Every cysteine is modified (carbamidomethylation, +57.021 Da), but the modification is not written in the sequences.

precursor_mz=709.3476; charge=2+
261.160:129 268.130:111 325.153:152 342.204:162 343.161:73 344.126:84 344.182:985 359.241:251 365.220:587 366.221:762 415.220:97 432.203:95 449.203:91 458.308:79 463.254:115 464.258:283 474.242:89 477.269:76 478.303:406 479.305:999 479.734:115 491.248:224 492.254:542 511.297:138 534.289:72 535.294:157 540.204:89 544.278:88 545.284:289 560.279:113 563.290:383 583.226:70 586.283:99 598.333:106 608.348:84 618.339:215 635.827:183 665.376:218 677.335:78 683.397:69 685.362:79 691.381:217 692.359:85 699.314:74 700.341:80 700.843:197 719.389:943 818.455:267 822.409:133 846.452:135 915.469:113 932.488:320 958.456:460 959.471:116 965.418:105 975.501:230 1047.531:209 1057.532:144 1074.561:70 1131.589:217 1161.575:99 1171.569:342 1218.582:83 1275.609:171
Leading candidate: AAGGNDNVTCVLAR
Confidence: 99%
Alternatives: none in contention
Molecular formula: C56H96N20O21S
Theoretical neutral mass: 1416.6780 Da
Mass error: +1.9 ppm
Specificity: one end was not made by the enzyme
Peaks accounted for:
359.24,y3
458.31,y4
618.34,y5
699.31,b8
700.34,precursor-H2O 2+
700.84,precursor-NH3 2+
719.39,y6
818.46,y7
915.47,y8-NH3
932.49,y8
1047.53,y9
1161.58,y10
1218.58,y11
1275.61,y12

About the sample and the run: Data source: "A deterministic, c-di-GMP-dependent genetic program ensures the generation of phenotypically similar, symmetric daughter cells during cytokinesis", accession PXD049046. The sample material stems from Myxococcus xanthus. Sample details: material: cells; treatment: biotin 100 µM and cephalexin 35 µg/ml; time: 4 h; medium: 1% CTT liquid medium; extract: streptavidin enrichment of biotinylated proteins, on-bead tryptic digest. Protease used: trypsin. MS/MS on Orbitrap Exploris 480, fragmentation by HCD.